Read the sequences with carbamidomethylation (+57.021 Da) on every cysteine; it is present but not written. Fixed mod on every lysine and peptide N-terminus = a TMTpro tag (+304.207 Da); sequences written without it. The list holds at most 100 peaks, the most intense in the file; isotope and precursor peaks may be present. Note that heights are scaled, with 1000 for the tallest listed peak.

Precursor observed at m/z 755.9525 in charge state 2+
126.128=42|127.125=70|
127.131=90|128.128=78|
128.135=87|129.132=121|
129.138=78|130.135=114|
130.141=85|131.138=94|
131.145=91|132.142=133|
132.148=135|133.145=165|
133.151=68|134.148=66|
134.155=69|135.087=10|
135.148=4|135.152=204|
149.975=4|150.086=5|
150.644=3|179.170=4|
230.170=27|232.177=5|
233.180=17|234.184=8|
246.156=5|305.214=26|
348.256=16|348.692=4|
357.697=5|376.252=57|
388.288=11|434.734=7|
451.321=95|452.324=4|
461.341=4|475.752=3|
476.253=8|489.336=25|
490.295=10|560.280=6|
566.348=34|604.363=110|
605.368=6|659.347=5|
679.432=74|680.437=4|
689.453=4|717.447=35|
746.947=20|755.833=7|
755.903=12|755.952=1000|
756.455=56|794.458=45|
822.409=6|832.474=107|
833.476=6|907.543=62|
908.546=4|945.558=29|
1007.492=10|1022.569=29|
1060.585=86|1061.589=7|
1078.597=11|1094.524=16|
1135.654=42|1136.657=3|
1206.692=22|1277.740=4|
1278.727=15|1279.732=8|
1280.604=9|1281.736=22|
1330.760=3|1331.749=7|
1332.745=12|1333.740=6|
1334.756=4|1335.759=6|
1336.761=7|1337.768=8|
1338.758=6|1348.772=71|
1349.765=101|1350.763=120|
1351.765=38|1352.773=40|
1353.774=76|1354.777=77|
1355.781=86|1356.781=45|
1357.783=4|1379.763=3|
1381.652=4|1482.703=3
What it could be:
* ALDIDLDK | 99%
Mods: only the fixed ones
Calculated mass: 1509.8900 Da
Mass error: +0.3 ppm
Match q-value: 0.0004
From protein: AP-3 complex subunit delta-1 (Ap3d1, O54774)
Position in protein: 797-804
Taxon: Mus musculus
Measured neutral mass: 1509.890 Da
Fragment ions: 451.321 -> y1; 566.348 -> y2; 679.432 -> y3; 794.458 -> y4; 907.543 -> y5; 1022.569 -> y6; 1135.654 -> y7; 376.252 -> b1; 489.336 -> b2; 604.363 -> b3; 717.447 -> b4; 832.474 -> b5; 945.558 -> b6; 1060.585 -> b7; 348.256 -> a1; 461.341 -> a2; 689.453 -> a4; 746.947 -> p-H2O++; 755.952 -> p++; 305.214 -> whole tag; 126.128 -> reporter; 127.125 -> reporter; 127.131 -> reporter; 128.128 -> reporter; 128.135 -> reporter; 129.132 -> reporter; 129.138 -> reporter; 130.135 -> reporter; 130.141 -> reporter; 131.138 -> reporter; 131.145 -> reporter; 132.142 -> reporter; 132.148 -> reporter; 133.145 -> reporter; 133.151 -> reporter; 134.148 -> reporter; 134.155 -> reporter; 135.148 -> reporter; 135.152 -> reporter; 452.324 -> y1 M+1; 605.368 -> b3 M+1; 680.437 -> y3 M+1; 756.455 -> p++ M+1; 833.476 -> b5 M+1; 908.546 -> y5 M+1; 1061.589 -> b7 M+1; 1136.657 -> y7 M+1

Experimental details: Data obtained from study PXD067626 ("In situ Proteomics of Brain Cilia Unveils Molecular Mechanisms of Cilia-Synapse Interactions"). Taxonomy: Mus musculus. The protein sample was treated with trypsin for digestion. Dissociation method: HCD.